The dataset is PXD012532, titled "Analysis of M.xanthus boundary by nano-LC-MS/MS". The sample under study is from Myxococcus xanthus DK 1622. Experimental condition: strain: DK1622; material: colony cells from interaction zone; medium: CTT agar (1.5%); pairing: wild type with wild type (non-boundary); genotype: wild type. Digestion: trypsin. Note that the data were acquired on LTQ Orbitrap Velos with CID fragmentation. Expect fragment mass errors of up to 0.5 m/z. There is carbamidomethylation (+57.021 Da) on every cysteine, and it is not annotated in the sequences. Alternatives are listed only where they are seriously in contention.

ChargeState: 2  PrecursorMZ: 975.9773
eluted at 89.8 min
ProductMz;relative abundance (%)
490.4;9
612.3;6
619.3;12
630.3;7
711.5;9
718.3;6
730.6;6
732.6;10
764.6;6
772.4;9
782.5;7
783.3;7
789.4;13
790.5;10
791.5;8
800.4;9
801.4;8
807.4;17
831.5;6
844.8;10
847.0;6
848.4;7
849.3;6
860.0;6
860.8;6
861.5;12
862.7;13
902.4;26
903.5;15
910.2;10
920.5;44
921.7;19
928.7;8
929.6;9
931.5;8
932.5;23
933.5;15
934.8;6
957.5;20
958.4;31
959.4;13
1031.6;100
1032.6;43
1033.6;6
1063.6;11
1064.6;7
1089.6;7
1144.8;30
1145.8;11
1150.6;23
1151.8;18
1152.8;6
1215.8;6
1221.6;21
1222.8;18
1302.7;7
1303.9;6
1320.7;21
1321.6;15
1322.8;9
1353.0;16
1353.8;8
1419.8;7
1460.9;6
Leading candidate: DFDVATSALPQEVQGAFR (fairly confident, 90%); else TATEQVVASMAEIEDVTR isolated at M+1 (doubtful, 5%)
More than one peptide fits the precursor and some of the fragments.
Molecular formula: C86H131N23O29 | Calculated mass: 1949.9483 Da | Intensity explained: 34% | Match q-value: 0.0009 | Observed mass: 1949.940 Da
Fragment assignments for the first candidate: y9 1031.6; b9 920.5; y9 isotope 1032.6; b9-H2O 902.4; b9 isotope 921.7; b8 807.4; b9-H2O isotope 903.5; b8-H2O 789.4; y12 1302.7; y11 1215.8; y12 isotope 1303.9; b7-H2O 718.3